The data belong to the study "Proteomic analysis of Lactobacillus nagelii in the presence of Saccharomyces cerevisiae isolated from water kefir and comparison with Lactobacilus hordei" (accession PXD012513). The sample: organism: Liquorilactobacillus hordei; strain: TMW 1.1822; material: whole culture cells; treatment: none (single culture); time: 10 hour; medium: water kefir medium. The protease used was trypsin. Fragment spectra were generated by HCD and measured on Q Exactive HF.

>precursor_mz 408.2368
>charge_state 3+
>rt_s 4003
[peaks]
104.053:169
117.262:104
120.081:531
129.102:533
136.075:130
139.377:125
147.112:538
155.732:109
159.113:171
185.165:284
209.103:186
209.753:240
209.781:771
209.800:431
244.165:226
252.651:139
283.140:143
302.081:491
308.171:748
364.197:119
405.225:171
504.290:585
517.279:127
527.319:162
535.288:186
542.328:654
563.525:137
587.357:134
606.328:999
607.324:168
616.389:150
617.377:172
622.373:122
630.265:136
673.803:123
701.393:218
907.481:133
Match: AHVVPIAQM[Oxidation]IK 98%
Chemical formula: C55H95N15O14S | Theoretical neutral mass: 1221.6904 Da | Error: -1.5 ppm | Matched intensity: 48% | Bond coverage: 6 of 10 | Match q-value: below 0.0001 | Protein match: PTS system mannose-specific EIIAB component (BSQ49_11165, A0A3Q8CAH5) | Residues: 211-221 | Protein's organism: Liquorilactobacillus hordei | Order taken from the database: A1-H2, V4-P5, Q8-I10
Peak labels: y1 +K at 147.112 | y4 +QM[Oxidation]I at 535.288 | y5 +A at 606.328 | b2 +AH at 209.103 | b3 +V at 308.171 | b5 +VP at 504.290 | b5 2+ at 252.651 | b6 +I at 617.377 | y1-H2O at 129.102 | y4-H2O at 517.279 | y5-CH4SO at 542.328 | M immonium at 104.053